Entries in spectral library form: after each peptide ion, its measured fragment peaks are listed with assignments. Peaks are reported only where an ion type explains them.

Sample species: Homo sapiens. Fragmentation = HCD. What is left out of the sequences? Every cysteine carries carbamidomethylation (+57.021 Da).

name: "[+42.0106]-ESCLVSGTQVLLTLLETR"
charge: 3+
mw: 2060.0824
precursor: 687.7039
mzs: [158.093, 175.120, 187.145, 212.104, 215.140, 230.115, 231.099, 259.141, 269.127, 274.124, 276.168, 287.136, 387.202, 401.115, 405.211, 419.124, 504.214, 514.199, 518.296, 532.210, 613.269, 631.278, 631.380, 718.311, 732.429, 827.500, 845.514, 940.582, 958.599, 986.435, 1004.441, 1039.651, 1057.671]
intensities: [10, 23, 11, 10, 7, 9, 34, 10, 12, 12, 84, 8, 8, 10, 38, 9, 11, 58, 99, 64, 12, 17, 50, 8, 100, 14, 79, 15, 64, 7, 7, 6, 21]
label: ["y1-NH3", "y1", "internal LT-CO", "internal TQ-H2O", "internal LT", "internal TQ", "a2", "y2-NH3", "internal GTQ-H2O", "internal CL", "y2", "internal GTQ", "y3-H2O", "b3-H2O", "y3", "b3", "a4", "b4-H2O", "y4", "b4", "b5-H2O", "b5", "y5", "b6", "y6", "y7-H2O", "y7", "y8-H2O", "y8", "b9-H2O", "b9", "y9-H2O", "y9"]
Certainty: near certain

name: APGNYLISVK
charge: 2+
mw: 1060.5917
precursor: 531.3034
mzs: [127.087, 129.102, 130.086, 136.076, 141.102, 147.113, 155.081, 169.097, 172.072, 173.129, 187.108, 201.124, 226.119, 246.181, 269.125, 333.212, 335.134, 432.188, 446.298, 448.218, 486.781, 487.275, 495.784, 503.225, 545.276, 559.379, 616.303, 658.352, 722.445, 836.488, 876.483, 893.508, 990.560]
intensities: [10, 37, 28, 17, 35, 51, 15, 18, 2, 17, 4, 9, 6, 8, 15, 25, 10, 7, 15, 4, 3, 13, 100, 3, 9, 12, 3, 6, 14, 13, 3, 67, 11]
label: ["internal PG-CO", "y1-H2O", "y1-NH3", "Imm-Y", "a2", "y1", "internal PG", "b2", "internal GN", "internal IS-CO", "internal SV", "internal IS", "b3", "y2", "internal PGN", "y3", "internal GNY", "internal PGNY", "y4", "internal GNYL", "y9-H2O²⁺", "y9-NH3²⁺", "y9²⁺", "b5", "internal PGNYL", "y5", "b6", "internal PGNYLI", "y6", "y7", "y8-NH3", "y8", "y9"]
Certainty: near certain

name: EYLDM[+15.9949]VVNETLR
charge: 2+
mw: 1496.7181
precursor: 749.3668
mzs: [102.055, 136.076, 175.119, 201.123, 229.118, 263.069, 265.118, 275.102, 288.203, 293.113, 362.137, 376.154, 388.187, 389.250, 392.182, 406.196, 457.259, 475.219, 489.260, 503.213, 518.293, 521.223, 571.313, 603.314, 614.321, 615.315, 632.336, 650.248, 668.259, 717.368, 731.404, 767.326, 830.472, 913.510, 977.506, 1028.537, 1075.504, 1092.537, 1141.620, 1205.616]
intensities: [4, 19, 18, 3, 12, 23, 75, 12, 8, 46, 10, 21, 8, 19, 4, 3, 3, 7, 5, 26, 16, 4, 9, 4, 3, 4, 70, 24, 3, 5, 100, 3, 57, 20, 19, 43, 3, 40, 16, 12]
label: ["a1", "Imm-Y", "y1", "internal LD-CO", "internal LD", "internal DM[+15.9949]", "a2", "b2-H2O", "y2", "b2", "internal DM[+15.9949]V", "internal LDM[+15.9949]", "b3-H2O", "y3", "internal YLD", "b3", "y8-CH4SO²⁺", "internal LDM[+15.9949]V", "y8²⁺", "b4-H2O", "y4", "b4", "y10-CH4SO²⁺", "y10²⁺", "y5-H2O", "y5-NH3", "y5", "b5-H2O", "b5", "p-CH4SO²⁺", "y6", "b6", "y7", "y8-CH4SO", "y8", "y9-CH4SO", "y9-NH3", "y9", "y10-CH4SO", "y10"]
Certainty: near certain